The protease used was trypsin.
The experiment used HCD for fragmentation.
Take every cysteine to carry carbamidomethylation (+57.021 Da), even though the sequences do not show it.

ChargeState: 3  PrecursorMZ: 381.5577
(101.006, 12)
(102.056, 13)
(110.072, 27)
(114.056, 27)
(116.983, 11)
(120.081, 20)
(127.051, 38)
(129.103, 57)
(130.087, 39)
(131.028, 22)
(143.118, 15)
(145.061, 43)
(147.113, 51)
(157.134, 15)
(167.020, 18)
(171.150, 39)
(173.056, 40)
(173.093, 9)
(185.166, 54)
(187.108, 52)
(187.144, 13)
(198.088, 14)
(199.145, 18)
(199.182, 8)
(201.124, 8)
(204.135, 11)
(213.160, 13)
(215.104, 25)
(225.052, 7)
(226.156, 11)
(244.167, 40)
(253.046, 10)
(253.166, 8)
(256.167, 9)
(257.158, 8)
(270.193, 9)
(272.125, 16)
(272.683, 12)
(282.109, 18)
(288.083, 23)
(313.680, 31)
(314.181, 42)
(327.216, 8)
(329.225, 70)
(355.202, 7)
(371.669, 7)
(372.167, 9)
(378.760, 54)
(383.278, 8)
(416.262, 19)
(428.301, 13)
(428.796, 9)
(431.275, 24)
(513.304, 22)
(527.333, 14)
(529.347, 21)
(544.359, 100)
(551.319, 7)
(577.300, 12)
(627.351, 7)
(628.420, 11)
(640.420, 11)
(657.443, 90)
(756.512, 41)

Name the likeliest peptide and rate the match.
DGDVVILRQK [almost certain]

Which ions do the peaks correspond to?
  129.103 y1-H2O
  130.087 y1-NH3
  145.061 a2
  147.113 y1
  171.150 int(VV-CO)
  173.056 b2
  185.166 int(VI-CO)
  187.108 int(DV-CO)
  199.145 int(VV)
  213.160 int(VI)
  215.104 int(DV)
  270.193 int(LR)
  272.125 int(GDV)
  272.683 y4++
  288.083 b3
  329.225 y5++
  378.760 y6++
  383.278 int(ILR)
  431.275 y3
  527.333 y4-NH3
  544.359 y4
  640.420 y5-NH3
  657.443 y5
  756.512 y6